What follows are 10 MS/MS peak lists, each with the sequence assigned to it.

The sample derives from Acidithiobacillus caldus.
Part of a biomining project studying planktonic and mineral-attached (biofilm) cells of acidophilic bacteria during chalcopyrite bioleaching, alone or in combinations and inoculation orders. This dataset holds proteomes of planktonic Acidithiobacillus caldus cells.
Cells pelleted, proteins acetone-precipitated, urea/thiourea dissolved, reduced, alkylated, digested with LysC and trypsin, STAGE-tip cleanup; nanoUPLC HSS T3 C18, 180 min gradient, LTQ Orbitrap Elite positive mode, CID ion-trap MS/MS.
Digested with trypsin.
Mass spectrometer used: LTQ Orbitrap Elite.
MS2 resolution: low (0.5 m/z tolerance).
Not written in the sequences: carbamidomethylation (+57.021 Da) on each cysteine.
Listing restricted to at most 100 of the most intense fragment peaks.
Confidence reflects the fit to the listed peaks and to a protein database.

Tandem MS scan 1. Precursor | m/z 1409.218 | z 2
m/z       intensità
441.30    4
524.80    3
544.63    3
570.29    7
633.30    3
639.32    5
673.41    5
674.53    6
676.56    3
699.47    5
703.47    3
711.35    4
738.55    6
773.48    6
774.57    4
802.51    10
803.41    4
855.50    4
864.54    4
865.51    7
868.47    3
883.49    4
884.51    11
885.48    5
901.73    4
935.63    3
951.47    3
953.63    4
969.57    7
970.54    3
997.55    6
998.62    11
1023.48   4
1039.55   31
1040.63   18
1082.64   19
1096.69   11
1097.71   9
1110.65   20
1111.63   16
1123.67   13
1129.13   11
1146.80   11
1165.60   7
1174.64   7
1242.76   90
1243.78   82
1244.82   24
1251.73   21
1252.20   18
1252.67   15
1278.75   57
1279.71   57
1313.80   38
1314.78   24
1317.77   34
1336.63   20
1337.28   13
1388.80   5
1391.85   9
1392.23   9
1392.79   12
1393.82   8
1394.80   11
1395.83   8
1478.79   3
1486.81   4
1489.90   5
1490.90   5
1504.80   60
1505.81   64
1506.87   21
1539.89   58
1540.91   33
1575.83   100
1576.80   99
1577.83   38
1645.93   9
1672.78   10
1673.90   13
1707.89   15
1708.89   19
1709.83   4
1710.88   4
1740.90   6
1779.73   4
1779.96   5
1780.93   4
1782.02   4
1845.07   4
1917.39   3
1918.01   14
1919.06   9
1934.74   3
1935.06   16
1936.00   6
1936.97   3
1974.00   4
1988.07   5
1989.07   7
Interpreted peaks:
| m/z | ion |
|---|---|
| 1575.83 | b15 |
| 1576.80 | b15 isotope |
| 1242.76 | y11 |
| 1243.78 | y11 isotope |
| 1505.81 | b14 isotope |
| 1504.80 | b14 |
| 1539.89 | y14 |
| 1279.71 | b12 isotope |
| 1278.75 | b12 |
| 1313.80 | y12 |
| 1540.91 | y14 isotope |
| 1039.55 | b9 |
| 1314.78 | y12 isotope |
| 1251.73 | y23++ |
| 1110.65 | b10 |
| 1082.64 | a10 |
| 1708.89 | y16 isotope |
| 1040.63 | b9 isotope |
| 1111.63 | b10 isotope |
| 1935.06 | y18 |
| 1707.89 | y16 |
| 1918.01 | y18-NH3 |
| 884.51 | y8-NH3 |
| 1672.78 | b16 |
| 802.51 | y7 |
| 1919.06 | y18-NH3 isotope |
| 865.51 | b8-H2O |
| 1936.00 | y18 isotope |
| 885.48 | y8-NH3 isotope |
| 673.41 | y6 |
| 1988.07 | a19 |
| 803.41 | y7 isotope |
| 1486.81 | b14-H2O |
| 883.49 | b8 |
| 855.50 | a8 |
Hits:
  SPMVGTFYRAPAPEAPPFVEEGQLVK | 99%
Modified residues: none | Formula: C130H197N31O37S | Bonds covered: 10 of 25 | Residues the ladder does not order: S1-M3, V4-Y8, P11-A12, P13-E14, P17-V19, E21-K26

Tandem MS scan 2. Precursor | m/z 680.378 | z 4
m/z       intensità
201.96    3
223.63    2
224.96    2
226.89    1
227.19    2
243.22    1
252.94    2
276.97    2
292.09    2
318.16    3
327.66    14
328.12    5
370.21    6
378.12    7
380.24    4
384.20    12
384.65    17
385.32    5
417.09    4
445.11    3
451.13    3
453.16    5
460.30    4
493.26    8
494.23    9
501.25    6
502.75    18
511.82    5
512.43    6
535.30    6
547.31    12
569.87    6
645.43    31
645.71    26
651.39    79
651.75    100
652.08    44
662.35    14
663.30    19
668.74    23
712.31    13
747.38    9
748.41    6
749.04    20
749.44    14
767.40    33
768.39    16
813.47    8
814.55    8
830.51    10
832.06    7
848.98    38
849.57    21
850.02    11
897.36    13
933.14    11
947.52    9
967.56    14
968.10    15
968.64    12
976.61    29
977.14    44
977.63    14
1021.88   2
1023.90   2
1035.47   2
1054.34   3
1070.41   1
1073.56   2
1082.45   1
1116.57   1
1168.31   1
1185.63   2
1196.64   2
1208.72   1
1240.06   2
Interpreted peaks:
| m/z | ion |
|---|---|
| 651.75 | y19+++ |
| 848.98 | y16++ or b25+++ |
| 767.40 | b7 |
| 976.61 | y19++ |
| 668.74 | b13++ |
| 749.04 | y14++ |
| 384.65 | b7++ |
| 768.39 | b7 isotope |
| 967.56 | y19-H2O++ |
| 327.66 | b6++ |
| 712.31 | b14++ |
| 547.31 | b11++ |
| 747.38 | b15++ |
| 813.47 | y15++ |
| 511.82 | b10++ |
| 460.30 | b4 |
| 227.19 | b2-NH3 |
Hits:
  SRSEPPLPSAAELSAIVEQALGLARR | 90%
Modified residues: none | Formula: C117H200N36O38 | Bonds covered: 9 of 25 | Protein: Metalloprotease PmbA (pmbA, A0A1E7YQQ0) | Residues: 2-27 | Residues the ladder does not order: S1-E4, P8-A10, I16-R26

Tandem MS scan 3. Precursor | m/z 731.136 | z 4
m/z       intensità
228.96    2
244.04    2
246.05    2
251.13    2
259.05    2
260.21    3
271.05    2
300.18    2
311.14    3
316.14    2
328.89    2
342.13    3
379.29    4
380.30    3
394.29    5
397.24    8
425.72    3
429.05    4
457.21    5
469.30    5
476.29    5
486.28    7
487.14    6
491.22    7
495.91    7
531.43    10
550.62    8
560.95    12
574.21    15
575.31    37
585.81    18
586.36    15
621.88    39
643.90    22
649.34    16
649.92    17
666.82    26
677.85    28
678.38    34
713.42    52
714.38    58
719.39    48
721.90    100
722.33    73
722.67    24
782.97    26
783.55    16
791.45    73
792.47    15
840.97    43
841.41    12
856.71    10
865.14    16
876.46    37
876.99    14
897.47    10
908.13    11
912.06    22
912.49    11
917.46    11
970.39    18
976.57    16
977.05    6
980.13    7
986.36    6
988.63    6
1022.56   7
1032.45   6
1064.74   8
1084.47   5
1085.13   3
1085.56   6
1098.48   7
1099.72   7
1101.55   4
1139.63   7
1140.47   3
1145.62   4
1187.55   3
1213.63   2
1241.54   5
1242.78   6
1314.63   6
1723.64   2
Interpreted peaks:
| m/z | ion |
|---|---|
| 791.45 | y13++ |
| 713.42 | b6 |
| 876.46 | y15++ |
| 677.85 | y11++ or b19+++ |
| 912.06 | y16++ |
| 585.81 | b11++ |
| 970.39 | b9 |
| 649.34 | y5-H2O or y10++ |
| 976.57 | y17++ |
| 841.41 | y14++ |
| 560.95 | y14+++ |
| 908.13 | y24+++ |
| 550.62 | b10++ |
| 1099.72 | b10 |
| 1084.47 | b20++ |
| 1241.54 | b12 |
Hits:
  AQIERDTGVEAAVQVGHRIHSHQVQR | 90%
Modified residues: none | Formula: C122H201N45O39 | Bonds covered: 8 of 25 | Protein: Iron-sulfur cluster carrier protein (BAE30_14560, A0A1E7YSH4) | Residues: 60-85 | Residues the ladder does not order: A1-Q2, I3-D6, T7-V9, Q14-H20, S21-R26

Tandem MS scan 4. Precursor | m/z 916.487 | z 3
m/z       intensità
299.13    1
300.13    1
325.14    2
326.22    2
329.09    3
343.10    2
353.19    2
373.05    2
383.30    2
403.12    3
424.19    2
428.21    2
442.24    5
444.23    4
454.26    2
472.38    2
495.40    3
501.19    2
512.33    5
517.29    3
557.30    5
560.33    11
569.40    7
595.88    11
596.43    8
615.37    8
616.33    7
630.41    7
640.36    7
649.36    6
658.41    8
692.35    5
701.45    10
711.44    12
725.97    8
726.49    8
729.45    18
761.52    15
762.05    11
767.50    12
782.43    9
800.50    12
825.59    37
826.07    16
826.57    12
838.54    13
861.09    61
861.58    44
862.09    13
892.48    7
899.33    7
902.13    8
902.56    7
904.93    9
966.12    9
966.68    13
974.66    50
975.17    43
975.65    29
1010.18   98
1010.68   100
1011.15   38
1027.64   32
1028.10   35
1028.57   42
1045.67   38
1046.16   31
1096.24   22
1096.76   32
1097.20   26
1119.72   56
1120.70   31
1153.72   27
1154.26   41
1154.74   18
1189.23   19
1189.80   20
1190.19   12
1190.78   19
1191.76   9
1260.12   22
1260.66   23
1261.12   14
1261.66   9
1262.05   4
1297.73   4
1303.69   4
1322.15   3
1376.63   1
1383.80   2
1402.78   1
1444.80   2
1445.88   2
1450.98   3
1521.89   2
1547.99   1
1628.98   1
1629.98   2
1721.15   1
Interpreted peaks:
| m/z | ion |
|---|---|
| 1010.18 | y20++ |
| 861.09 | y17++ |
| 1119.72 | y11 |
| 974.66 | y19++ |
| 1045.67 | y21++ |
| 825.59 | y16++ |
| 1027.64 | b11 |
| 1120.70 | y11 isotope |
| 1153.72 | y23++ |
| 1096.24 | y22++ |
| 1189.23 | y24++ |
| 729.45 | b8 |
| 761.52 | y15++ |
| 838.54 | y8 |
| 767.50 | y7 |
| 711.44 | b8-H2O |
| 800.50 | b9 |
| 595.88 | y12++ |
| 560.33 | y11++ |
| 782.43 | b9-H2O |
| 725.97 | y14++ |
| 658.41 | b7 |
| 630.41 | a7 |
| 892.48 | y9-NH3 |
| 649.36 | b14++ |
| 557.30 | b6 |
| 442.24 | b5 |
| 512.33 | y4 |
| 1303.69 | y13 |
| 1297.73 | b14 |
| 1450.98 | y14 |
| 1521.89 | y15 |
| 424.19 | b5-H2O |
| 1444.80 | b15 |
Hits:
  LADAADTAAQVAQAFLAPIAAALAEHAR | 99%
Modified residues: none | Formula: C121H195N35O38 | Bonds covered: 16 of 27 | Protein: Tryptophan synthase alpha chain (trpA, A0A1E7YR07) | Residues: 239-266 | Residues the ladder does not order: L1-A4, Q10-V11, P18-A20, A22-A24, E25-R28

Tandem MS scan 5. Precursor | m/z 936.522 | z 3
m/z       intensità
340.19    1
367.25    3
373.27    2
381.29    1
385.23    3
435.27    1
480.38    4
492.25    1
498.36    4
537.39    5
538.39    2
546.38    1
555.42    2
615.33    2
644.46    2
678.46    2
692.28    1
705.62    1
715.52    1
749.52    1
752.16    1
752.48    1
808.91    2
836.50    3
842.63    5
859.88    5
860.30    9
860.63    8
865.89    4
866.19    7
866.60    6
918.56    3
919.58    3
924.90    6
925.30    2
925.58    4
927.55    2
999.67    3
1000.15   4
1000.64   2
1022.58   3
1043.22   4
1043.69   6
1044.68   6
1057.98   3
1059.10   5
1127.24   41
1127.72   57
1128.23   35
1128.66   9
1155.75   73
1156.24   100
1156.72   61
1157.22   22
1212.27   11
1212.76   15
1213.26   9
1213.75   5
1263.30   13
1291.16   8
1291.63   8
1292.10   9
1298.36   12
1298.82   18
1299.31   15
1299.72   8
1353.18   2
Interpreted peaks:
| m/z | ion |
|---|---|
| 1155.75 | y22++ |
| 1127.24 | y21++ |
| 1298.36 | y25++ |
| 1212.27 | y23++ |
| 860.63 | b17-H2O++ |
| 537.39 | b6-H2O |
| 1043.22 | y19++ |
| 498.36 | b5 |
| 480.38 | b5-H2O |
| 999.67 | y18++ |
| 367.25 | b4-H2O |
| 385.23 | b4 |
| 644.46 | y6 |
| 538.39 | b6-H2O isotope |
Hits:
  IVATLGPASSEVEVIDRLIEAGVDVVR | 90%
Modified residues: none | Formula: C123H211N33O41 | Bonds covered: 7 of 26 | Protein: Pyruvate kinase (BAE27_14755, A0A1E7YJ32) | Residues: 7-33 | Residues the ladder does not order: I1-V2, A3-T4, P7-A8, S10-A21, G22-R27

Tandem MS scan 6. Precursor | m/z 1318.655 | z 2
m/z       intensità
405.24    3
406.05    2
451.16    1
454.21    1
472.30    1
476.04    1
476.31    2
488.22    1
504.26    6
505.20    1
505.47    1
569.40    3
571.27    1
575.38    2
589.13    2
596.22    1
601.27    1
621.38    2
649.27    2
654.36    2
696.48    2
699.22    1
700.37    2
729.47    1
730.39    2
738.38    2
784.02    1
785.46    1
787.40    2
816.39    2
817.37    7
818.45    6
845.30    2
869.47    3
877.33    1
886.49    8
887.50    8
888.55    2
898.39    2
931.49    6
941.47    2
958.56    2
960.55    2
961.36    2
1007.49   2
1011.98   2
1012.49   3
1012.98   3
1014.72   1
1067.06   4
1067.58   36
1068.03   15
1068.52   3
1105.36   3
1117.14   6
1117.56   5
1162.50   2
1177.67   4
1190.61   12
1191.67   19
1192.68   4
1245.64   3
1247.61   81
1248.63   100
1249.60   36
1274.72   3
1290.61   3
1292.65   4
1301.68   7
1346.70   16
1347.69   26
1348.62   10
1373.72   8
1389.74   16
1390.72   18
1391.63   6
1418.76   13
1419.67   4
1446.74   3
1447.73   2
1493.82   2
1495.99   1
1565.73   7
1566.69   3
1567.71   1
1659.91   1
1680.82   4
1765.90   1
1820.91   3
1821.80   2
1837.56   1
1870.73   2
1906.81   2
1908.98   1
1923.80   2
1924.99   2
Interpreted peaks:
| m/z | ion |
|---|---|
| 1247.61 | y10 |
| 1191.67 | a11 |
| 1346.70 | y11 |
| 1389.74 | b13 |
| 1418.76 | a14 |
| 1190.61 | y9 |
| 817.37 | y6 |
| 504.26 | b5 |
| 1067.06 | y18++ |
| 1290.61 | b12 |
| 1245.64 | y21-H2O++ |
| 1446.74 | b14 |
| 405.24 | b4 |
| 476.31 | a5 |
| 1447.73 | b14 isotope |
| 730.39 | y5 |
| 505.20 | b5 isotope |
Hits:
  GAYLVPLNEDFAVGPYLSYQYTR | 90%
Modified residues: none | Formula: C124H178N28O36 | Bonds covered: 7 of 22 | Protein: Outer membrane protein beta-barrel domain-containing protein (BAE30_02915, A0A1E7Z037) | Residues: 52-74 | Residues the ladder does not order: G1-L4, P6-A12, P15-L17, Y19-R23

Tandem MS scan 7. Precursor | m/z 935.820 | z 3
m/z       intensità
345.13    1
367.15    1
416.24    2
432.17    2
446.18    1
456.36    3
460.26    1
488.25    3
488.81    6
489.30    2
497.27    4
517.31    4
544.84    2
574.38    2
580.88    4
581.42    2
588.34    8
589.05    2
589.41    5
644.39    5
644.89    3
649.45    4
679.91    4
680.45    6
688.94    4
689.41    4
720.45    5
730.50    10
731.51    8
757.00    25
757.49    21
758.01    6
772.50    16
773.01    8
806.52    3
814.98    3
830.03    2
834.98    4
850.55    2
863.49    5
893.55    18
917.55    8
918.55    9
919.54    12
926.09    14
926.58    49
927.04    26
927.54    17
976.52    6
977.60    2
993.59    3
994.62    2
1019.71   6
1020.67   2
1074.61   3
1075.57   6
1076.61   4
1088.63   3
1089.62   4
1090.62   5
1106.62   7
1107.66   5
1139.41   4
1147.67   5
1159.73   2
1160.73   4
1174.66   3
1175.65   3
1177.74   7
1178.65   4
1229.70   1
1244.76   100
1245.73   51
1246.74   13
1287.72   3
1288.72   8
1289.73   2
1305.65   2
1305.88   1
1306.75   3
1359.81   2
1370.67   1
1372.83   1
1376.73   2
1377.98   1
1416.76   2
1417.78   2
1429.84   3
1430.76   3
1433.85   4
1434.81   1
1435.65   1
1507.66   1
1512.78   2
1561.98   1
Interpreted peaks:
| m/z | ion |
|---|---|
| 1244.76 | y13 |
| 1245.73 | y13 isotope |
| 893.55 | y26+++ |
| 772.50 | b14-H2O++ |
| 1288.72 | b11-NH3 |
| 1177.74 | b10 |
| 1106.62 | b9 |
| 1019.71 | y10 |
| 976.52 | b8-NH3 |
| 680.45 | b5 |
| 1090.62 | y11 |
| 720.45 | y7 |
| 863.49 | b7-NH3 |
| 1147.67 | y12 |
| 1107.66 | b9 isotope |
| 1160.73 | b10-NH3 |
| 1089.62 | b9-NH3 |
| 1433.85 | b13 |
| 1178.65 | b10 isotope |
| 649.45 | y6 |
| 814.98 | y17++ |
| 993.59 | b8 |
| 1429.84 | y15 |
| 1088.63 | b9-H2O |
| 850.55 | y18++ |
| 830.03 | b15++ |
| 1020.67 | y10 isotope |
| 1305.65 | b11 |
| 1359.81 | b12-NH3 |
| 1376.73 | b12 |
| 1159.73 | b10-H2O |
| 994.62 | b8 isotope |
| 1289.73 | b11-NH3 isotope |
| 977.60 | b8-NH3 isotope |
| 1561.98 | b14 |
| 1372.83 | y14 |
| 1434.81 | b13 isotope |
Hits:
  QHEREAEIIAQAGKPGAVTVATNMAGR | 99%
Modified residues: none | Formula: C117H197N39O39S | Bonds covered: 14 of 26 | Protein: Preprotein translocase subunit SecA (BAE30_07450, A0A1E7YVY4) | Residues: 471-497 | Residues the ladder does not order: H2-E5, A6-I8, V18-V20, T22-R27

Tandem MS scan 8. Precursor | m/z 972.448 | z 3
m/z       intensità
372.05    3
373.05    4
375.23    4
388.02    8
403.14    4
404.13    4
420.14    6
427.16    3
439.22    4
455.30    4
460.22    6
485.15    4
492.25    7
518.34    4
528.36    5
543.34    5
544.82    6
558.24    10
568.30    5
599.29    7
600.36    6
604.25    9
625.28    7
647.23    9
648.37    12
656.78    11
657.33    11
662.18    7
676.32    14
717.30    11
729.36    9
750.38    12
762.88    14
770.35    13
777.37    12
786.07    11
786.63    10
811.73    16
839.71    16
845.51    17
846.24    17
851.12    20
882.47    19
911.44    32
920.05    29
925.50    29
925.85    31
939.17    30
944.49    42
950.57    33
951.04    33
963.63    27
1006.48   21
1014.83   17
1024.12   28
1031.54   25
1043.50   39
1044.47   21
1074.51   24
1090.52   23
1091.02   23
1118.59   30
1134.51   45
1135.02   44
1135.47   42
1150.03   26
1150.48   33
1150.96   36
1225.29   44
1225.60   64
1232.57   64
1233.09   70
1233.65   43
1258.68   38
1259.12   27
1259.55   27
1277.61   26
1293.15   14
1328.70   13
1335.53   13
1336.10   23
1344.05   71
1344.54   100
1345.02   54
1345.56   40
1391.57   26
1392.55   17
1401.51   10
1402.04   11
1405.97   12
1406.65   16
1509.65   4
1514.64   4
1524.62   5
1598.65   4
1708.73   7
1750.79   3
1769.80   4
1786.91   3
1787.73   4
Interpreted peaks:
| m/z | ion |
|---|---|
| 1134.51 | b19++ |
| 1391.57 | b12 |
| 1277.61 | b11 |
| 1150.03 | y20++ |
| 1091.02 | y19-H2O++ |
| 851.12 | b15++ |
| 1392.55 | b12 isotope |
| 762.88 | y13++ |
| 770.35 | b7-H2O |
| 648.37 | y6 |
| 656.78 | y11++ |
| 717.30 | b6 |
| 1401.51 | y24++ |
| 1524.62 | y13 |
Hits:
  NVM(+15.99)EQVADNLFNPDPYYIQGGDMIR | 90%
Modified residues: oxidation on M3 | Formula: C127H191N33O42S2 | Bonds covered: 8 of 24 | Residues the ladder does not order: V2-Q5, A7-F11, P13-D14, Y16-Q19, G20-R25

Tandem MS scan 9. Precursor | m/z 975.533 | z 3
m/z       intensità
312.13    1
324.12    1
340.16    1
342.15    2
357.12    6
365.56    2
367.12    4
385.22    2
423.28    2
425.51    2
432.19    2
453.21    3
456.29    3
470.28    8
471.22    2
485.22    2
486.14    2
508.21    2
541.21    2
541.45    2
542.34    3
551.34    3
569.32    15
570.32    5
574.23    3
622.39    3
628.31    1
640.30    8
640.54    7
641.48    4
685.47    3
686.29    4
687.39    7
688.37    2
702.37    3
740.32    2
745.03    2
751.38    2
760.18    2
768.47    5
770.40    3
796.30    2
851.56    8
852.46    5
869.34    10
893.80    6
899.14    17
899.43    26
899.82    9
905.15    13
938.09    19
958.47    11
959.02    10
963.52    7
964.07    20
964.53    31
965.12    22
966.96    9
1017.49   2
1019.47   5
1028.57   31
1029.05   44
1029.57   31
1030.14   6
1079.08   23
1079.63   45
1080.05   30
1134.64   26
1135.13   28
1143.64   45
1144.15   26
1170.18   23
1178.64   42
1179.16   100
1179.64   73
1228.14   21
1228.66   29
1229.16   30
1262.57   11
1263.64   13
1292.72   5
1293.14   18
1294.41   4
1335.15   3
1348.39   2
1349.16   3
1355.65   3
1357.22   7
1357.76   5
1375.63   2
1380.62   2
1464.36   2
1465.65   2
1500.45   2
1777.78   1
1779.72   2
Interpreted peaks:
| m/z | ion |
|---|---|
| 1029.05 | y18++ |
| 1178.64 | y21++ |
| 964.53 | y17++ |
| 1228.66 | y22++ |
| 1079.08 | y19++ |
| 938.09 | y25+++ |
| 1293.14 | y23++ |
| 569.32 | b5 |
| 905.15 | y24+++ |
| 869.34 | b8 |
| 851.56 | b8-H2O |
| 470.28 | b4 |
| 640.30 | b6 |
| 768.47 | b7 |
| 570.32 | b5 isotope |
| 551.34 | b5-H2O |
| 453.21 | b4-NH3 |
| 622.39 | b6-H2O |
| 702.37 | y12++ |
| 751.38 | b7-NH3 |
| 471.22 | b4 isotope |
Hits:
  IVQEVAQTEPITLVNSVNPYRLQGQK | 90%
Modified residues: none | Formula: C129H214N36O41 | Bonds covered: 10 of 25 | Residues the ladder does not order: P10-V14, N15-K26

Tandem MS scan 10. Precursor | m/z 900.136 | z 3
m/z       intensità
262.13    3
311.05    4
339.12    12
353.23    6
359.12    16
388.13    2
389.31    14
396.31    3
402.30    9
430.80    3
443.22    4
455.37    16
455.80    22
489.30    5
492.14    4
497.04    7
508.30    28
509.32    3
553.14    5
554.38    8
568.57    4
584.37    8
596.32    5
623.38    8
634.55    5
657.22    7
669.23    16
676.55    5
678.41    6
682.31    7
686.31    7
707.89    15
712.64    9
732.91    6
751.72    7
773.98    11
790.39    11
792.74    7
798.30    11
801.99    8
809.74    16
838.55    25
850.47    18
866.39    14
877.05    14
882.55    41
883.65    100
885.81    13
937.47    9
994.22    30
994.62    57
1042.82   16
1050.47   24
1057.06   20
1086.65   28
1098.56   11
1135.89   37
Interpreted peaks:
| m/z | ion |
|---|---|
| 994.22 | y18++ |
| 1086.65 | y20++ |
| 838.55 | y15++ |
| 809.74 | y14++ or b8 |
| 389.31 | y3 |
| 712.64 | b7 |
| 584.37 | b6 |
| 396.31 | b4-H2O |
Hits:
  VVNTLGQPVDGKGPVDTQEFDILEK | 90%
Modified residues: none | Formula: C119H192N30O41 | Bonds covered: 5 of 24 | Protein: ATP synthase subunit alpha (atpA, A0A1E7YX58) | Residues: 108-132 | Residues the ladder does not order: V1-L5, P8-D10, G11-I22, L23-K25